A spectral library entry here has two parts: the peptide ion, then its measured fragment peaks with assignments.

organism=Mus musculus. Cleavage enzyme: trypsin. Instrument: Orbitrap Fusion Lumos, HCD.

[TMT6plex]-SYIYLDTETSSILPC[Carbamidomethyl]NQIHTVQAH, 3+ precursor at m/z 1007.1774
136.076	12	imm Y
156.077	24	y_1
171.076	6	?
178.203	60	?
199.071	7	?
213.087	7	internal TE-18
227.114	10	y_2
229.118	6	internal LD
230.170	27	whole tag
231.097	6	internal TE
258.091	8	internal PC[Carbamidomethyl]
312.155	6	?
317.202	8	b_1
376.276	21	?
389.160	7	?
392.182	6	internal YLD
435.253	8	?
454.241	6	y_4
480.266	26	b_2
500.192	21	internal PC[Carbamidomethyl]NQ
520.240	7	?
534.285	9	?
537.279	8	y_5-18
543.290	7	?
555.289	9	y_5
565.355	9	a_3
585.281	7	?
593.350	67	b_3
598.806	10	?
613.277	15	internal PC[Carbamidomethyl]NQI
652.812	7	y_11(2+)
658.335	6	?
674.337	6	y_6-18
692.348	24	y_6
722.342	6	?
728.418	7	a_4
750.335	15	internal PC[Carbamidomethyl]NQIH
756.413	100	b_4
760.367	6	?
833.373	11	?
851.383	11	?
869.497	55	b_5
932.440	7	?
950.452	10	?
958.517	5	?
975.573	22	?
984.524	81	b_6
998.532	6	?
1047.533	6	y_9
1067.561	12	b_7-18
1078.510	12	?
1085.571	27	b_7
1149.547	10	?
1196.604	6	b_8-18
1214.613	25	b_8
1287.597	6	y_11-17
1304.616	29	y_11
1315.660	9	b_9
1384.679	5	b_10-18
1385.683	5	b_10-18+i
1453.704	10	?
1471.714	21	b_11-18
1489.729	5	b_11
1584.799	6	b_12-18
Est. probability: 99%

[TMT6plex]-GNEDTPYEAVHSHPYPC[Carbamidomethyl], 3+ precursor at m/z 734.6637
175.119	4	?
178.198	3	?
178.205	6	?
179.049	36	y_1
200.103	3	?
207.088	4	internal HS-18
223.155	18	?
225.098	10	internal HS
230.170	5	whole tag
233.129	14	internal PY-28
235.119	4	internal HP
251.150	15	?
261.124	7	internal PY
276.102	100	y_2
304.177	6	?
314.136	4	internal DTP
326.136	4	?
362.157	3	internal HSH
380.172	6	?
390.167	10	internal PYE
401.235	5	b_2
439.165	3	y_3
461.204	4	internal PYEA
530.278	10	b_3
536.218	3	y_4
568.260	4	?
568.761	5	?
585.372	16	?
603.779	3	?
645.305	56	b_4
685.391	3	?
702.326	8	?
713.431	9	?
718.357	8	a_5
721.841	4	b_11(2+)
722.344	7	?
728.342	14	b_5-18
746.353	51	b_5
751.862	4	?
756.352	6	b_12-18(2+)
756.854	13	?
765.358	5	b_12(2+)
765.859	9	b_12(2+)+i
811.386	6	?
819.890	3	?
820.391	8	?
825.384	6	?
826.515	8	?
834.388	4	?
921.419	4	?
940.558	13	?
950.449	5	?
978.473	4	a_7
1006.469	9	b_7
1077.617	8	?
1107.516	3	a_8
1135.511	15	b_8
1192.643	4	?
1206.548	24	b_9
1207.551	25	b_9+i
1305.616	21	b_10
1306.619	27	b_10+i
1443.678	4	?
1576.770	5	?
Est. probability: 99%

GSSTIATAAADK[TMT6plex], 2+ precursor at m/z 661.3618
143.081	5	internal AA
145.061	8	b_2
145.097	3	internal AT-28
155.081	3	internal AT-18
171.076	7	?
173.092	6	internal AT
176.160	3	?
178.200	11	?
178.206	4	?
185.128	4	internal IA
187.144	8	internal TI-28
196.072	6	?
213.123	4	?
214.082	5	b_3-18
215.139	4	internal TI
226.119	6	?
230.170	38	whole tag
240.098	6	?
258.145	4	?
266.150	4	?
268.166	4	?
269.125	4	?
270.108	4	?
279.109	13	?
282.145	4	?
284.161	8	?
287.135	3	?
297.119	35	?
315.130	32	b_4-18
315.167	3	internal ATAA
323.135	4	?
333.141	4	b_4
341.146	5	?
350.146	3	?
355.198	4	?
368.157	9	?
376.276	100	y_1
382.209	5	?
383.193	6	?
386.167	6	?
392.194	3	?
400.219	7	?
410.204	8	?
418.230	6	?
428.215	6	b_5-18
454.230	4	?
462.259	3	?
463.231	3	?
463.261	8	?
469.205	5	?
481.241	5	?
491.303	45	y_2
534.336	6	?
540.242	3	?
562.339	68	y_3
582.288	4	?
633.377	85	y_4
704.414	61	y_5
787.450	3	y_6-18
805.462	83	y_6
858.488	19	y_7-18
876.499	92	y_7
971.573	4	y_8-18
989.583	10	y_8
Est. probability: 99%

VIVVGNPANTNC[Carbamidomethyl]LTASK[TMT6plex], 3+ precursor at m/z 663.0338
133.043	7	imm C(cam)
141.102	4	internal PA-28
145.097	7	?
169.097	6	internal PA
171.149	10	internal VV-28
172.072	3	internal GN
176.159	3	?
178.202	31	?
185.165	64	a_2
186.124	3	?
199.144	9	internal VV
213.160	77	b_2
216.098	9	internal NT
221.093	3	?
230.170	31	whole tag
246.127	8	?
256.166	5	internal VVG
265.155	4	?
267.207	5	?
269.125	3	internal GNP
271.140	6	internal VGN
275.080	3	internal NC[Carbamidomethyl]
283.140	19	internal NPA
285.120	4	?
312.228	29	b_3
315.260	3	?
325.187	4	?
330.142	3	internal NTN
357.159	4	?
366.178	6	?
369.250	4	internal IVVG
370.209	6	internal VVGN
376.276	37	y_1
384.188	8	internal PANT
439.230	3	?
463.308	88	y_2
466.267	3	?
481.204	3	?
490.079	5	?
498.231	9	internal PANTN
515.258	4	?
516.336	3	y_3-18
523.263	5	?
534.345	71	y_3
537.341	3	?
538.300	4	?
550.227	5	?
565.335	3	b_6-17
567.252	6	?
582.362	6	b_6
617.382	6	y_4-18
621.345	7	?
635.393	100	y_4
658.261	6	internal PANTNC[Carbamidomethyl]
705.435	6	?
731.468	4	?
748.476	23	y_5
891.495	4	?
908.506	10	y_6
983.525	4	?
1022.551	7	y_7
1124.601	5	?
1168.643	5	?
1171.651	7	?
Est. probability: 99%

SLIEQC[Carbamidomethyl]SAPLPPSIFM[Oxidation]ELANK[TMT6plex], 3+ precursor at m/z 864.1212
120.081	16	imm F
136.076	7	?
173.128	16	a_2
178.200	30	?
178.206	13	?
183.149	10	?
201.123	21	b_2
211.144	6	?
214.086	11	?
230.170	64	whole tag
240.098	9	?
243.134	12	?
264.134	15	internal PPS-18
277.085	8	?
280.166	7	?
282.145	18	internal PPS
295.111	7	?
314.207	8	b_3
367.234	14	?
371.193	9	internal IEQ
376.276	60	y_1
377.218	15	?
378.141	7	?
395.229	20	internal LPPS
398.231	9	?
424.154	8	internal FM[Oxidation]E
443.250	6	b_4
490.319	64	y_2
513.334	6	?
514.302	13	?
542.298	9	internal PPSIF
561.356	100	y_3
588.355	23	?
625.333	8	?
674.440	47	y_4
693.876	10	?
694.377	20	?
714.408	34	y_11-64(2+)
714.910	40	y_11-64(2+)+i
737.900	7	y_11-17(2+)
744.400	9	?
746.407	26	y_11(2+)
746.910	33	y_11(2+)+i
750.417	9	?
750.920	10	?
754.377	9	?
795.457	7	?
800.454	7	?
803.482	32	y_5
818.376	15	b_7
834.965	7	?
843.469	9	?
844.472	10	?
886.519	26	y_6-64
950.517	10	y_6
1033.587	29	y_7-64
1097.586	11	y_7
1099.545	7	b_10
1183.645	6	?
1233.704	7	y_9-64
1330.756	13	y_10-64
1331.758	13	y_10-64+i
1427.806	8	y_11-64
1428.811	11	y_11-64+i
Est. probability: 99%